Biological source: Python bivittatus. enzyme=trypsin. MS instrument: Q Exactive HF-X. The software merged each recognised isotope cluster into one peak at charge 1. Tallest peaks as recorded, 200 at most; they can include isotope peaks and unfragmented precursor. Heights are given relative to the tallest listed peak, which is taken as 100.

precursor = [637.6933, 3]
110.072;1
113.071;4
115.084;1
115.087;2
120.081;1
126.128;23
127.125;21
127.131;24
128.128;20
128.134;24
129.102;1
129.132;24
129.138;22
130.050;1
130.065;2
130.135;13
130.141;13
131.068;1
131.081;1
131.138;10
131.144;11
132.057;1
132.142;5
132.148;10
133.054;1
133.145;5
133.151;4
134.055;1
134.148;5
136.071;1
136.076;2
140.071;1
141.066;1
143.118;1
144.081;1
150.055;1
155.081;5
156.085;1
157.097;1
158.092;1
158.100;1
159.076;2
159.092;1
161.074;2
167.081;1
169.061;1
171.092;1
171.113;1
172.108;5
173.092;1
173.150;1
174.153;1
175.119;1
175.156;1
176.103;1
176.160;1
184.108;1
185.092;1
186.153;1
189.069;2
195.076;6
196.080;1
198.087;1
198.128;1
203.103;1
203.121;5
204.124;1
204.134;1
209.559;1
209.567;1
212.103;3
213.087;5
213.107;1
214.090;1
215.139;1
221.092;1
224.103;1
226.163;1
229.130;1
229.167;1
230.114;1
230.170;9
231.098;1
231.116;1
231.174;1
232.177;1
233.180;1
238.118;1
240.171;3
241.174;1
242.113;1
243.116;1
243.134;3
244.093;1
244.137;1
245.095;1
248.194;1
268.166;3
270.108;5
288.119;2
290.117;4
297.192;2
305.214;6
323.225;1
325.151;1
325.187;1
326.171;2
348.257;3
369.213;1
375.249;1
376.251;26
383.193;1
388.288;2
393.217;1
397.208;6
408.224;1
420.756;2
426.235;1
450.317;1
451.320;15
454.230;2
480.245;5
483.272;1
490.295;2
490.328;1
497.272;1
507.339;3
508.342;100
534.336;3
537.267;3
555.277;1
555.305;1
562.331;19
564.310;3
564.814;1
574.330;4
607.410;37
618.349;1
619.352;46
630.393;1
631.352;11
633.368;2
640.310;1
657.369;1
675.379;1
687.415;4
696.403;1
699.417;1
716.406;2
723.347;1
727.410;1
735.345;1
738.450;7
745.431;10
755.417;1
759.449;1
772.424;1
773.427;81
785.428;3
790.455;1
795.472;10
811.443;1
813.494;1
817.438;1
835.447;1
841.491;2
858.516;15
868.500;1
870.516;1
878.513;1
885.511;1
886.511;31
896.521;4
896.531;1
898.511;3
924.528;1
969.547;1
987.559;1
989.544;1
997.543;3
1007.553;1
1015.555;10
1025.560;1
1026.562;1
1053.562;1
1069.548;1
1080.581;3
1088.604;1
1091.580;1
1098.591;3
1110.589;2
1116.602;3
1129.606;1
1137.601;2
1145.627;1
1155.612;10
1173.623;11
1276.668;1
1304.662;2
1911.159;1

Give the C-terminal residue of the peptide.
Lysine [K].

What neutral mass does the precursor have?
The neutral mass is 1910.058 Da, from (m/z − 1.00728) × 3.

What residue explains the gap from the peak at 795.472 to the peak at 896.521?
The difference is 101.049, which corresponds to threonine (T), residue mass 101.048.

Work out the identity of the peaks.
mz,ion
126.128,tag reporter
127.125,tag reporter
127.131,tag reporter
128.128,tag reporter
128.134,tag reporter
129.102,internal VG-CO
129.132,tag reporter
129.138,tag reporter
130.135,tag reporter
130.141,tag reporter
131.081,internal TG-CO
131.138,tag reporter
131.144,tag reporter
132.142,tag reporter
132.148,tag reporter
133.145,tag reporter
133.151,tag reporter
134.148,tag reporter
141.066,internal TG-H2O
143.118,internal GL-CO
155.081,internal GP
156.085,internal GP isotope
157.097,internal VG
159.076,internal TG
159.092,W immonium
161.074,internal GM-CO
171.113,internal GL
189.069,internal GM
203.103,internal ET-CO
203.121,internal MV-CO
204.124,internal MV-CO isotope
212.103,internal GPG
213.087,internal ET-H2O
213.107,internal GPG isotope
214.090,internal ET-H2O isotope
215.139,internal LE-CO
226.163,y1++
231.098,internal ET
231.116,internal MV
243.134,internal LE
244.137,internal LE isotope
268.166,internal PGL
270.108,internal ETG-H2O
288.119,internal ETG
290.117,internal TGM
305.214,cleaved tag
325.187,internal GPGL
348.257,a1
376.251,b1
397.208,internal PGLE
451.320,y1
490.328,y2-H2O
508.342,y2
534.336,a2
555.277,internal PGLETG
562.331,b2
607.410,y3
619.352,b3
675.379,y11++
716.406,b4
738.450,y4
745.431,a5
755.417,b5-H2O
773.427,b5
795.472,y5
858.516,a6
868.500,b6-H2O
878.513,y6-H2O
886.511,b6
896.521,y6
987.559,a7
997.543,b7-H2O
1007.553,y7-H2O
1015.555,b7
1025.560,y7
1026.562,y7 isotope
1088.604,a8
1098.591,b8-H2O
1116.602,b8
1145.627,a9
1155.612,b9-H2O
1173.623,b9
1276.668,a10
1304.662,b10

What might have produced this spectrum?
[TMTpro]-AWGPGLETGMVGK[TMTpro]
Reliability: 99%

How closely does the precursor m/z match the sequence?
theoretical_mz=637.6933; error=0.0 ppm.